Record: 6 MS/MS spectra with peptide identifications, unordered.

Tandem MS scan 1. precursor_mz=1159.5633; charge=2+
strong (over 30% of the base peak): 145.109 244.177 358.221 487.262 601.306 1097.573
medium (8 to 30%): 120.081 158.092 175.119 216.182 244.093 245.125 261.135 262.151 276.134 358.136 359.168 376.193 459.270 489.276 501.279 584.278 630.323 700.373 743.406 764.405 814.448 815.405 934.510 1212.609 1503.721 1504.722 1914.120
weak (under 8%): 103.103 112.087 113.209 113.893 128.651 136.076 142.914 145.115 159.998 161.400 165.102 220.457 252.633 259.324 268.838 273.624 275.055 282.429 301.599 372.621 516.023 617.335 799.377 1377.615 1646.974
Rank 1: (+144.10)-VNENVDGSFDYGIFQINSR (firm, 99%)
Precursor mass error: +1.0 ppm; Taxon: Mus musculus; Neutral mass: 2317.112 Da; Order not shown by the fragments: G7-F9, G12-I13
Assigned peaks:
* 175.119 = y1
* 262.151 = y2
* 376.193 = y3
* 489.276 = y4
* 617.335 = y5
* 764.405 = y6
* 934.510 = y8
* 1097.573 = y9
* 1212.609 = y10
* 1503.721 = y13
* 244.177 = b1
* 358.221 = b2
* 487.262 = b3
* 601.306 = b4
* 700.373 = b5
* 815.405 = b6
* 158.092 = y1-NH3
* 245.125 = y2-NH3
* 359.168 = y3-NH3
* 584.278 = b4-NH3
* 216.182 = a1
* 459.270 = a3
* 244.093 = internal-NE
* 276.134 = internal-FQ
* 358.136 = internal-NEN
* 112.087 = immonium R-NH3
* 120.081 = immonium F
* 136.076 = immonium Y
* 145.109 = cleaved tag
* 1504.722 = y13 M+1

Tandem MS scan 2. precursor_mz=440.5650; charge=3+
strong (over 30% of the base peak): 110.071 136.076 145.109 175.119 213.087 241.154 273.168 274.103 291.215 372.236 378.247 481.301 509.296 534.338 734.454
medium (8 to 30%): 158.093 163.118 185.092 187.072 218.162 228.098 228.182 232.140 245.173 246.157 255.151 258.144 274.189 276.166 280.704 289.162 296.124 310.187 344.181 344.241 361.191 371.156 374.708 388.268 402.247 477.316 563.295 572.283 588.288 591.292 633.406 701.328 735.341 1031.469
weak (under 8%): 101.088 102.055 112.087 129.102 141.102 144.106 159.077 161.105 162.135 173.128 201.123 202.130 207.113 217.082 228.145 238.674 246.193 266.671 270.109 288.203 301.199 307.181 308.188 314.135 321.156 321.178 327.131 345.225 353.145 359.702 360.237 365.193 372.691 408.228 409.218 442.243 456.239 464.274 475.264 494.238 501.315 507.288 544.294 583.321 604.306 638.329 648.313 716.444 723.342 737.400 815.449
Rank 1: (+144.10)-SK(+144.10)DEYAYR (good, 90%)
Precursor mass error: -2.2 ppm; Taxon: Mus musculus; Neutral mass: 1318.673 Da; Order not shown by the fragments: K2-D3, A6-Y7
Assigned peaks:
* 175.119 = y1
* 409.218 = y3
* 572.283 = y4
* 701.328 = y5
* 232.140 = b1
* 310.187 = b3²⁺
* 374.708 = b4²⁺
* 456.239 = b5²⁺
* 158.093 = y1-NH3
* 321.156 = y2-NH3
* 102.055 = immonium E
* 112.087 = immonium R-NH3
* 136.076 = immonium Y
* 145.109 = cleaved tag

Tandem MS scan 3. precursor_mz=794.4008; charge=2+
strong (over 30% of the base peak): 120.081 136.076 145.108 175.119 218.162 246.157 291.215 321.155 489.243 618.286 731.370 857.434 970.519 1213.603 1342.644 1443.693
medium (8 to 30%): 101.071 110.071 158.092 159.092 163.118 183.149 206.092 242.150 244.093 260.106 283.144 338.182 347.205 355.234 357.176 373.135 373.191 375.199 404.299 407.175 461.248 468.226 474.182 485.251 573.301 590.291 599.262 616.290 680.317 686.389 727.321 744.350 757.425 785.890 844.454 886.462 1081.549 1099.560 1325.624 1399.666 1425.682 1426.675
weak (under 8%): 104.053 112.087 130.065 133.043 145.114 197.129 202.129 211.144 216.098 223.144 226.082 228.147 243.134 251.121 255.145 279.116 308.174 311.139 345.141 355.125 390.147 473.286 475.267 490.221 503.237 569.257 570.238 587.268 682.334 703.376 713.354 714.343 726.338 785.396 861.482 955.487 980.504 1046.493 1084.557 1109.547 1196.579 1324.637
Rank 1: (+144.10)-TENELLQMFYR (firm, 99%)
Precursor mass error: -0.9 ppm; Taxon: Mus musculus; Neutral mass: 1586.787 Da; Order not shown by the fragments: none
Assigned peaks:
* 175.119 = y1
* 338.182 = y2
* 485.251 = y3
* 616.290 = y4
* 744.350 = y5
* 857.434 = y6
* 970.519 = y7
* 1099.560 = y8
* 1213.603 = y9
* 1342.644 = y10
* 246.157 = b1
* 375.199 = b2
* 489.243 = b3
* 618.286 = b4
* 731.370 = b5
* 844.454 = b6
* 158.092 = y1-NH3
* 321.155 = y2-NH3
* 468.226 = y3-NH3
* 599.262 = y4-NH3
* 727.321 = y5-NH3
* 1081.549 = y8-H2O
* 1196.579 = y9-NH3
* 1324.637 = y10-H2O
* 1325.624 = y10-NH3
* 713.354 = b5-H2O
* 714.343 = b5-NH3
* 955.487 = b7-NH3
* 218.162 = a1
* 347.205 = a2
* 461.248 = a3
* 590.291 = a4
* 703.376 = a5
* 785.396 = precursor-H2O²⁺
* 785.890 = precursor-NH3²⁺
* 216.098 = internal-EN-CO
* 226.082 = internal-EN-H2O
* 242.150 = internal-LQ
* 243.134 = internal-EL
* 244.093 = internal-EN
* 251.121 = internal-MF-CO
* 260.106 = internal-QM
* 279.116 = internal-MF
* 283.144 = internal-FY-CO
* 311.139 = internal-FY
* 355.125 = internal-ENE-H2O
* 355.234 = internal-LLQ
* 357.176 = internal-NEL
* 373.135 = internal-ENE
* 373.191 = internal-LQM
* 407.175 = internal-QMF
* 570.238 = internal-QMFY
* 101.071 = immonium Q
* 104.053 = immonium M
* 112.087 = immonium R-NH3
* 120.081 = immonium F
* 136.076 = immonium Y
* 145.108 = cleaved tag

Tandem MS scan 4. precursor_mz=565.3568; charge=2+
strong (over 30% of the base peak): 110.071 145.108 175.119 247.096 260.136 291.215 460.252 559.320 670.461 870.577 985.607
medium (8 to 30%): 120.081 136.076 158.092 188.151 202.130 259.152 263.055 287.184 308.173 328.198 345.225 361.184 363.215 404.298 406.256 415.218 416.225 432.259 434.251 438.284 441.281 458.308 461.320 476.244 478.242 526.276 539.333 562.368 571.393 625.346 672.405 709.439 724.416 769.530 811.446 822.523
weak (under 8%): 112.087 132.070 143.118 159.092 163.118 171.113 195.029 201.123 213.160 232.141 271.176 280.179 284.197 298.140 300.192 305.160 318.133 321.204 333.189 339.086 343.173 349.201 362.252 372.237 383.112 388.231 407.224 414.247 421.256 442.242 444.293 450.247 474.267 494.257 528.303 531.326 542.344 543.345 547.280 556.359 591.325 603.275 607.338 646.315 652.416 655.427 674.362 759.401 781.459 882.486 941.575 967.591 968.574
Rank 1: (+144.10)-DTVVILGLR (firm, 99%)
Precursor mass error: +0.2 ppm; Taxon: Mus musculus; Neutral mass: 1128.699 Da; Order not shown by the fragments: G7-L8
Assigned peaks:
* 175.119 = y1
* 345.225 = y3
* 458.308 = y4
* 571.393 = y5
* 670.461 = y6
* 769.530 = y7
* 870.577 = y8
* 260.136 = b1
* 361.184 = b2
* 460.252 = b3
* 559.320 = b4
* 672.405 = b5
* 158.092 = y1-NH3
* 271.176 = y2-NH3
* 328.198 = y3-NH3
* 441.281 = y4-NH3
* 343.173 = b2-H2O
* 442.242 = b3-H2O
* 232.141 = a1
* 333.189 = a2
* 432.259 = a3
* 531.326 = a4
* 284.197 = internal-ILG
* 300.192 = internal-TVV
* 112.087 = immonium R-NH3
* 145.108 = cleaved tag

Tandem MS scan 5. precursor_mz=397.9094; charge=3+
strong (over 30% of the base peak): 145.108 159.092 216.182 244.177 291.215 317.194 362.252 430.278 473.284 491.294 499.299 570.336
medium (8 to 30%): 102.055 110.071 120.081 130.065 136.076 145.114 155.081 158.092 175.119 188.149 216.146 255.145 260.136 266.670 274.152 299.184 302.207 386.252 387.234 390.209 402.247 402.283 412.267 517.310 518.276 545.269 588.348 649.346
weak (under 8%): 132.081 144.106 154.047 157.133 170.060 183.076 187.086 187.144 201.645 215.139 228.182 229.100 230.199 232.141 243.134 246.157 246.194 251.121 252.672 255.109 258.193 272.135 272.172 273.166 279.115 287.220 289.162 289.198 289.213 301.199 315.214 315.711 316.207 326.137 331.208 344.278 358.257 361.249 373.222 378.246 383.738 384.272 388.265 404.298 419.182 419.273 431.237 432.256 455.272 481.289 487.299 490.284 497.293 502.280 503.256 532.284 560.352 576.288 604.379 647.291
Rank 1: (+144.10)-ATISALEAK(+144.10) (firm, 99%)
Precursor mass error: -4.2 ppm; Taxon: Mus musculus; Neutral mass: 1190.706 Da; Order not shown by the fragments: none
Assigned peaks:
* 291.215 = y1
* 362.252 = y2
* 491.294 = y3
* 604.379 = y4
* 216.146 = b1
* 317.194 = b2
* 430.278 = b3
* 517.310 = b4
* 588.348 = b5
* 473.284 = y3-H2O
* 299.184 = b2-H2O
* 412.267 = b3-H2O
* 499.299 = b4-H2O
* 570.336 = b5-H2O
* 188.149 = a1
* 289.198 = a2
* 402.283 = a3
* 560.352 = a5
* 187.144 = internal-TI-CO
* 215.139 = internal-TI
* 243.134 = internal-LE
* 102.055 = immonium E
* 145.108 = cleaved tag

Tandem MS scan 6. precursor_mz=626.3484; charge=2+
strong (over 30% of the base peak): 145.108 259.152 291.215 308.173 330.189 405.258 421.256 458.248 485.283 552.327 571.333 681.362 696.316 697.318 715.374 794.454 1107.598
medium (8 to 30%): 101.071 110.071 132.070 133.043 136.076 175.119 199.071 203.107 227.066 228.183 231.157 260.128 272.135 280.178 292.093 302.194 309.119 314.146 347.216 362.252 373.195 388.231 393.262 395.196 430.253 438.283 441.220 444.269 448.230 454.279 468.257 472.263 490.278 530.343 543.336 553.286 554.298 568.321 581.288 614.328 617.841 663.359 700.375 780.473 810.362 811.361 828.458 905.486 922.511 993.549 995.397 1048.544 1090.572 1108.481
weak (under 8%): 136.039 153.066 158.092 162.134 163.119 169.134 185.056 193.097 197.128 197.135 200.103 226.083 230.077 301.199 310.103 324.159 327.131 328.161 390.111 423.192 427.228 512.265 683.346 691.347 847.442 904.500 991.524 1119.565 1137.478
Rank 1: (+144.10)-NAQIEFNK(+144.10) (firm, 99%)
Precursor mass error: -3.2 ppm; Taxon: Mus musculus; Neutral mass: 1250.682 Da; Order not shown by the fragments: none
Assigned peaks:
* 291.215 = y1
* 405.258 = y2
* 552.327 = y3
* 794.454 = y5
* 922.511 = y6
* 993.549 = y7
* 259.152 = b1
* 330.189 = b2
* 458.248 = b3
* 571.333 = b4
* 700.375 = b5
* 847.442 = b6
* 388.231 = y2-NH3
* 663.359 = y4-H2O
* 904.500 = y6-H2O
* 905.486 = y6-NH3
* 441.220 = b3-NH3
* 683.346 = b5-NH3
* 231.157 = a1
* 302.194 = a2
* 430.253 = a3
* 543.336 = a4
* 617.841 = precursor-NH3²⁺
* 101.071 = immonium Q
* 145.108 = cleaved tag

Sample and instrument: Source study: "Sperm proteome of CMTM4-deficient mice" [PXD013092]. Sample: Mus musculus. Sample conditions: material: sperm; itraq mix: Cmtm4 knockout and wild type. Proteins were cut into peptides with trypsin. The spectra were recorded on Q Exactive.